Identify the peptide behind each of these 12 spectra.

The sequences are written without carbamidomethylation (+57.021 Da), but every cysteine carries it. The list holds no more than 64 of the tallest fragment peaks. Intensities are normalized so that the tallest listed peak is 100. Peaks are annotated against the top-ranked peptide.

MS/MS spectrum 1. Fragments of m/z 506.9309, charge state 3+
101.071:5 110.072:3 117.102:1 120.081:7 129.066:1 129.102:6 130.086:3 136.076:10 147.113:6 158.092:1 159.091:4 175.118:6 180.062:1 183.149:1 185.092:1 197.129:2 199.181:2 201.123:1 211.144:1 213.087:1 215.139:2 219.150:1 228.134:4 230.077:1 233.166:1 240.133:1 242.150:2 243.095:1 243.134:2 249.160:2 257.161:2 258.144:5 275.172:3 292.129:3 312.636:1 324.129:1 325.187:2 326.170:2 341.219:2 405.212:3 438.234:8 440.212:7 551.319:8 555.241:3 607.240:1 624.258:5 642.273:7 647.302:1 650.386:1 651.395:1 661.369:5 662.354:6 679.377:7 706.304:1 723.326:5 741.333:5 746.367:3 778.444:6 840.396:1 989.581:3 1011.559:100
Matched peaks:
y1 147.113
y2 275.172
y3 438.234
y4 551.319
y5 679.377
y6 778.444
b2 213.087
b3 326.170
b4 440.212
b5 555.241
b6 642.273
b7 741.333
y1-H2O 129.102
y1-NH3 130.086
y2-H2O 257.161
y2-NH3 258.144
y5-NH3 662.354
b6-H2O 624.258
b7-H2O 723.326
a2 185.092
internal PLN 325.187
internal VQL 341.219
internal QLY 405.212
imm. Q 101.071
imm. Y 136.076
Peptide: DPLNDSVVQLYQK
Reliability: 0.99
Modified residues: none

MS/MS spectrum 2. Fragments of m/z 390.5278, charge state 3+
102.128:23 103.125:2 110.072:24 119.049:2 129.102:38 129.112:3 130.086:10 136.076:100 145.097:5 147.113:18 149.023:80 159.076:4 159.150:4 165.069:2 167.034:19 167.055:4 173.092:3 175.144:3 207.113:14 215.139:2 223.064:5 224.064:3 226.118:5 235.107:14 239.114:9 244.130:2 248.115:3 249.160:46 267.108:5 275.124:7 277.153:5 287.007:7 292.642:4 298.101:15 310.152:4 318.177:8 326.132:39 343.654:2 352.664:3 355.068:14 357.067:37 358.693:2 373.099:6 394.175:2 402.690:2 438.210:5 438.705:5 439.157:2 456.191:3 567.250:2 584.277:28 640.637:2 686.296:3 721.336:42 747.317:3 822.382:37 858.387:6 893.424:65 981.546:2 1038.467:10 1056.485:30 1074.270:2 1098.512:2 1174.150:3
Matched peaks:
y1 147.113
y3 318.177
y5 584.277
y5(2+) 292.642
y6 721.336
y7 822.382
y8 893.424
y9 1056.485
b2 277.153
y1-H2O 129.102
y1-NH3 130.086
y2-NH3 244.130
y5-NH3 567.250
y7-H2O(2+) 402.690
y8-H2O(2+) 438.210
y8-NH3(2+) 438.705
y9-H2O 1038.467
a2 249.160
internal AT-CO 145.097
internal AT 173.092
internal YA-CO 207.113
internal YA 235.107
internal TH 239.114
internal HE 267.108
internal HH 275.124
internal ATH 310.152
imm. H 110.072
imm. Y 136.076
Peptide: LYATHHEGNK
Reliability: 0.99
Modified residues: none

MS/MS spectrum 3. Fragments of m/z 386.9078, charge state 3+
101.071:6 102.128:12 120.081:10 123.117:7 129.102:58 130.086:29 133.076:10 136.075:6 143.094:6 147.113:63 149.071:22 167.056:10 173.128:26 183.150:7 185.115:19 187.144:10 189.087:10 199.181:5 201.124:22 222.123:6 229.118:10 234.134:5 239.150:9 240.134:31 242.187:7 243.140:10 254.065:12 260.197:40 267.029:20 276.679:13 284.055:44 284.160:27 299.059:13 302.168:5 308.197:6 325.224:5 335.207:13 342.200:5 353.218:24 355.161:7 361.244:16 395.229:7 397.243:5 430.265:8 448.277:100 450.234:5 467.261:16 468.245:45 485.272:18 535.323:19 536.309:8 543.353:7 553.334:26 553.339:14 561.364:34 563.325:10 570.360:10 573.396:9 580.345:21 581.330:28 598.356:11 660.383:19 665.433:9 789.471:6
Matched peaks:
y1 147.113
y2 260.197
y3 361.244
y4 448.277
y5 561.364
y7 789.471
b4 485.272
b4(2+) 243.140
b5 598.356
y1-H2O 129.102
y1-NH3 130.086
y2-H2O 242.187
y4-H2O 430.265
y5-H2O 543.353
b2-H2O 239.150
b2-NH3 240.134
b2-H2O(2+) 120.081
b3-NH3 353.218
b4-H2O 467.261
b4-NH3 468.245
b4-H2O(2+) 234.134
b5-H2O 580.345
b5-NH3 581.330
a1 101.071
a5 570.360
internal LS-CO 173.128
internal ST 189.087
internal LS 201.124
internal ID 229.118
internal IDI 342.200
Peptide: QKIDILSTIK
Reliability: 0.99
Modified residues: none

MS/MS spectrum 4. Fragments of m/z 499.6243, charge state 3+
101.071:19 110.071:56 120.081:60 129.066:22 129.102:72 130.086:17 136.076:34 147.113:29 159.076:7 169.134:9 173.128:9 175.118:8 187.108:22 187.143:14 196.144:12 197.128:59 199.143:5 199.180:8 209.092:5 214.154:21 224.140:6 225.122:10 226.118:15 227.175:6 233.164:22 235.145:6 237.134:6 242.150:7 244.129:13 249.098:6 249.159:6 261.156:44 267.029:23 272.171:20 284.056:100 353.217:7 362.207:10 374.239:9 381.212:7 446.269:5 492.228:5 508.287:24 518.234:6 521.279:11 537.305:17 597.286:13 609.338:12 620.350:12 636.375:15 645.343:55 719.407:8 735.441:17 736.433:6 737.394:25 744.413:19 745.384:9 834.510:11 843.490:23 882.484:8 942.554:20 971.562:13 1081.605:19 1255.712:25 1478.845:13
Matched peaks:
y1 147.113
y2 261.156
y3 374.239
y4 537.305
y5 636.375
y6 735.441
y7 834.510
y8 971.562
y11 1255.712
b2 242.150
y1-H2O 129.102
y1-NH3 130.086
y2-NH3 244.129
b2-H2O 224.140
b2-NH3 225.122
b4-NH3 381.212
b5-H2O 508.287
b6-H2O 645.343
b7-H2O 744.413
b8-H2O 843.490
b9-H2O 942.554
a1 101.071
a2 214.154
internal VV 199.143
internal HV 237.134
internal VVY 362.207
imm. H 110.071
imm. Y 136.076
Peptide: QIGVQHVVVYINK
Reliability: 0.99
Modified residues: none

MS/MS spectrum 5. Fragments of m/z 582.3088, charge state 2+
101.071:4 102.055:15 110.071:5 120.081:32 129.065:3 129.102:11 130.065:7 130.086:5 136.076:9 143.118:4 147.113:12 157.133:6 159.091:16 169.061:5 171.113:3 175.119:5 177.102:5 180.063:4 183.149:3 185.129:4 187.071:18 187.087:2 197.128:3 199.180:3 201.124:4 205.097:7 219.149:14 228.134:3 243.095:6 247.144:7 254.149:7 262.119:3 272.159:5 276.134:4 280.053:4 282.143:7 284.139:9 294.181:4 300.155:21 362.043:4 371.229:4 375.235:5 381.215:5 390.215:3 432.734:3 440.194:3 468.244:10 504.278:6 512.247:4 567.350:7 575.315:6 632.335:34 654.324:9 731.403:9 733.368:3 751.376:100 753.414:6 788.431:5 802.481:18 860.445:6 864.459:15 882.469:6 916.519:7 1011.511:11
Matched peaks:
y1 147.113
y2 294.181
y3 381.215
y4 468.244
y5 654.324
y6 751.376
y7 864.459
y7(2+) 432.734
b2 187.071
b3 300.155
y1-H2O 129.102
y1-NH3 130.086
y6-H2O 733.368
b2-H2O 169.061
b3-H2O 282.143
a1 102.055
a3 272.159
internal GI-CO 143.118
internal GI 171.113
internal PW 284.139
imm. F 120.081
imm. W 159.091
Peptide: EGILPWSSFK
Reliability: 0.99
Modified residues: none

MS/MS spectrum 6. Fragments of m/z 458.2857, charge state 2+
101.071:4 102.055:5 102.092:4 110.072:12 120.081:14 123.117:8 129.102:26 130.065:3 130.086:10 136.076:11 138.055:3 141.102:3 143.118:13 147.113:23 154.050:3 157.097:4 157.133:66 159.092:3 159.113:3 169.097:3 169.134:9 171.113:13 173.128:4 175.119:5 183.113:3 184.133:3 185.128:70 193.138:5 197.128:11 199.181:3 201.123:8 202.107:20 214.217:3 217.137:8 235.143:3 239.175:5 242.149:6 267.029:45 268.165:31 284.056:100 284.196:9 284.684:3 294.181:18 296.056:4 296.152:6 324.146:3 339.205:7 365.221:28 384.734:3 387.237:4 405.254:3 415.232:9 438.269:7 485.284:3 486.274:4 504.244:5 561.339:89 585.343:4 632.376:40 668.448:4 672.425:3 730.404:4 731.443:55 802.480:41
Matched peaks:
y1 147.113
y2 294.181
y3 365.221
y5 561.339
y6 632.376
y7 731.443
y8 802.480
b2 185.128
b3 284.196
y1-H2O 129.102
y1-NH3 130.086
a2 157.133
internal AP-CO 141.102
internal AV-CO 143.118
internal AP 169.097
internal PV-CO 169.134
internal AV 171.113
internal PV 197.128
internal AVA 242.149
internal VAP 268.165
internal AVAP 339.205
internal PVAF 415.232
imm. F 120.081
Peptide: IAVAPVAFK
Reliability: 0.99
Modified residues: none

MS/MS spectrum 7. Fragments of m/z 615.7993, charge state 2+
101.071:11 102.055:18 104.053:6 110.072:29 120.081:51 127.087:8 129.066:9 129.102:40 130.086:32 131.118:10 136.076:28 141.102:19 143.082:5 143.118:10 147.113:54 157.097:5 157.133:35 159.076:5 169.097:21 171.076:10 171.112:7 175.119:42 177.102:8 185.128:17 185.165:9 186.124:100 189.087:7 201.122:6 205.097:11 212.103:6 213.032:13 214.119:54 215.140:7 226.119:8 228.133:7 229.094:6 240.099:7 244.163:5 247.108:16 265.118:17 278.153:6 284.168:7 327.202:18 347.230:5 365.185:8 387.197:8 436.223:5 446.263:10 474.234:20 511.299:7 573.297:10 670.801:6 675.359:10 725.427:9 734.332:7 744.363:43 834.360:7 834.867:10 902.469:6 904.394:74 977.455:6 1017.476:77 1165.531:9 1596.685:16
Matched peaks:
y1 175.119
y3 387.197
y4 474.234
y5 573.297
y7 744.363
y8 904.394
y9 1017.476
b2 214.119
b3 327.202
a2 186.124
Peptide: NVLCGNVSPDR
Reliability: 0.99
Modified residues: only the fixed ones

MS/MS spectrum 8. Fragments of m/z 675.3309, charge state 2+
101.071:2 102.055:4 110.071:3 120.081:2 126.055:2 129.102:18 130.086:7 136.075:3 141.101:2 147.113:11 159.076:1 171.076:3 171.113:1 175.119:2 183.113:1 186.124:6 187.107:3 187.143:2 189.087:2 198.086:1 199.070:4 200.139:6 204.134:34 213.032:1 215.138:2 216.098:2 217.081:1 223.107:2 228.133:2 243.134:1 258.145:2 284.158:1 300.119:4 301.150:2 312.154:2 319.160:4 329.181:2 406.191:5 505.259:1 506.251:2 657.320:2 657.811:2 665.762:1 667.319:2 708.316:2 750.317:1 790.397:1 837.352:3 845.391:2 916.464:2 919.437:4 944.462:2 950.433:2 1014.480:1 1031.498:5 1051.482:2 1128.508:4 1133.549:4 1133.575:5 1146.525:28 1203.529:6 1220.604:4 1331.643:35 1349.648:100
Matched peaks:
y1 147.113
y2 204.134
y3 319.160
y4 406.191
y5 505.259
y7 790.397
y8 919.437
y10 1133.575
y11 1220.604
b2 217.081
b7 845.391
b8 944.462
b9 1031.498
b10 1146.525
b11 1203.529
y1-H2O 129.102
y1-NH3 130.086
y2-H2O 186.124
y2-NH3 187.107
y3-H2O 301.150
b2-H2O 199.070
b3-H2O 300.119
b9-NH3 1014.480
b10-H2O 1128.508
a1 102.055
a2 189.087
a8 916.464
precursor 1349.648
Peptide: ESTIEREVSDGK
Reliability: 0.99
Modified residues: none

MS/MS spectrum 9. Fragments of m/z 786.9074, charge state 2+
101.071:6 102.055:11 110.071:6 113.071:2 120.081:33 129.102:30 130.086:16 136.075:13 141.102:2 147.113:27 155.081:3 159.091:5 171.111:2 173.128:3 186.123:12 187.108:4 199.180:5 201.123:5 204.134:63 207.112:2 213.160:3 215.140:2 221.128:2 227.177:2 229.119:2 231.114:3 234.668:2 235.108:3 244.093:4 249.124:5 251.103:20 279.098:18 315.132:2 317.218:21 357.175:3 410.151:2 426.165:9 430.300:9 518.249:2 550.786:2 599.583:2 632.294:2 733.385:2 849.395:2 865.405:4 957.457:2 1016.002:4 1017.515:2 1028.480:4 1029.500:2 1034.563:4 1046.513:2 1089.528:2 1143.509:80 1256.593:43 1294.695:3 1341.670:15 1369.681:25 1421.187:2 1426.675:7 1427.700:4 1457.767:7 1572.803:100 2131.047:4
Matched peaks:
y1 147.113
y2 204.134
y3 317.218
y4 430.300
y9 1034.563
y12 1457.767
b2 279.098
b3 426.165
b7 957.457
b8 1028.480
b9 1143.509
b10 1256.593
b11 1369.681
y1-H2O 129.102
y1-NH3 130.086
y2-H2O 186.123
y2-NH3 187.108
a2 251.103
precursor 1572.803
internal LG 171.111
internal IL-CO 199.180
internal DI-CO 201.123
internal IL 227.177
internal DI 229.119
imm. F 120.081
imm. Y 136.075
Peptide: DYFLFRDADILGK
Reliability: 0.99
Modified residues: none

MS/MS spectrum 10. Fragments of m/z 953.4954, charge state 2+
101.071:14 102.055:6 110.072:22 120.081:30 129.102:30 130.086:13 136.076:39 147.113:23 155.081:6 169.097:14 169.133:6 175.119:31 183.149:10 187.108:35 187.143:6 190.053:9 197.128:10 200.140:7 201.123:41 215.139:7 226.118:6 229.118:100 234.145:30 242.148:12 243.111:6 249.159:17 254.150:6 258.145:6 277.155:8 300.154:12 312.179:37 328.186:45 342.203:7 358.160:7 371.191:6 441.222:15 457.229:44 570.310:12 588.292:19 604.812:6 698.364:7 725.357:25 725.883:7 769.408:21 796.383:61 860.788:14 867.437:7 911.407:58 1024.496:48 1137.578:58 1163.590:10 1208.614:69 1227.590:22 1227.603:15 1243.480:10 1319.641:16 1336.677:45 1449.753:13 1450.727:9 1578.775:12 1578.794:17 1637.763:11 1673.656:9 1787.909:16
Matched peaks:
y1 175.119
y2 312.179
y3 441.222
y4 588.292
y5 725.357
y6 796.383
y7 911.407
y8 1024.496
y9 1137.578
y10 1208.614
y10(2+) 604.812
y11 1336.677
y12 1449.753
y13 1578.794
b2 229.118
b3 328.186
b4 457.229
b5 570.310
b6 698.364
b7 769.408
y11-NH3 1319.641
a2 201.123
internal LQ 242.148
internal IDA 300.154
internal LVE 342.203
internal ELQ 371.191
imm. Q 101.071
imm. E 102.055
imm. H 110.072
imm. F 120.081
Peptide: DLVELQALIDAHFEHR
Reliability: 0.99
Modified residues: none

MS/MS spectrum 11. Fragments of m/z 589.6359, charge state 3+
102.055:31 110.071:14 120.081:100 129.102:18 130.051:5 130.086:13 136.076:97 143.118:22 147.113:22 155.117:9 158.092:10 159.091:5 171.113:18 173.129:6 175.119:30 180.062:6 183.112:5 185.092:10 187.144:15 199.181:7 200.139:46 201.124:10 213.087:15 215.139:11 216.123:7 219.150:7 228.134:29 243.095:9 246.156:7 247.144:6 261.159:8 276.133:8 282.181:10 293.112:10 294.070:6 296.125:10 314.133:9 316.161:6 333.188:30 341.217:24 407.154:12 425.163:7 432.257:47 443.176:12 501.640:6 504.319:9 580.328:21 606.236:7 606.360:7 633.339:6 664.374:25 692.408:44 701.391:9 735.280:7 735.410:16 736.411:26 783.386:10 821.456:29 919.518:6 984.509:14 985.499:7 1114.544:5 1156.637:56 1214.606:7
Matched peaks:
y1 175.119
y2 246.156
y3 333.188
y4 432.257
y6 692.408
y7 821.456
y8 984.509
y10 1214.606
b2 228.134
b3 341.217
b7 783.386
y1-NH3 158.092
y3-NH3 316.161
a2 200.139
internal PD-CO 185.092
internal PD 213.087
internal FV-CO 219.150
internal FV 247.144
internal LF 261.159
internal EY 293.112
internal PDT-H2O 296.125
internal PDT 314.133
internal PDTE 443.176
internal PDTEY 606.236
internal PDTEYE 735.280
imm. E 102.055
imm. F 120.081
imm. Y 136.076
Peptide: NLLPDTEYELFVSAR
Reliability: 0.99
Modified residues: none

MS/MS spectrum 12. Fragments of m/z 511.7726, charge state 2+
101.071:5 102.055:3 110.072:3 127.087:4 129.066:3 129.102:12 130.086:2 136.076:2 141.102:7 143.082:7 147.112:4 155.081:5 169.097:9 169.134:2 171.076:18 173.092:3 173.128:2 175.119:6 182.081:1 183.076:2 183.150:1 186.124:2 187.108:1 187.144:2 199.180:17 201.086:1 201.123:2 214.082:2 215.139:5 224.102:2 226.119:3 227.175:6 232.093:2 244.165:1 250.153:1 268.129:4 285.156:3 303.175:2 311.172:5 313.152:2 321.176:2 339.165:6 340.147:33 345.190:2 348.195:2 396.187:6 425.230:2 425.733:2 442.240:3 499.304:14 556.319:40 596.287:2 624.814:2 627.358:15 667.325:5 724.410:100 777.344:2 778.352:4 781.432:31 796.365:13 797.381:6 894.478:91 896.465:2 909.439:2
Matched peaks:
y1 147.112
y3 321.176
y6 596.287
y7 667.325
y8 796.365
b2 227.175
y1-H2O 129.102
y1-NH3 130.086
y8-H2O 778.352
a2 199.180
imm. E 102.055
Peptide: LLEASSTSSK
Reliability: 0.90
Modified residues: none

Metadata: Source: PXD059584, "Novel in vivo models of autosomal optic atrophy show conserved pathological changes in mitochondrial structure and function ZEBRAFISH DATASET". The sample was sourced from Danio rerio. The proteins were cleaved with trypsin. Which instrument? Q Exactive. Where isotope peaks gave a fragment's charge, it was converted to its singly charged m/z.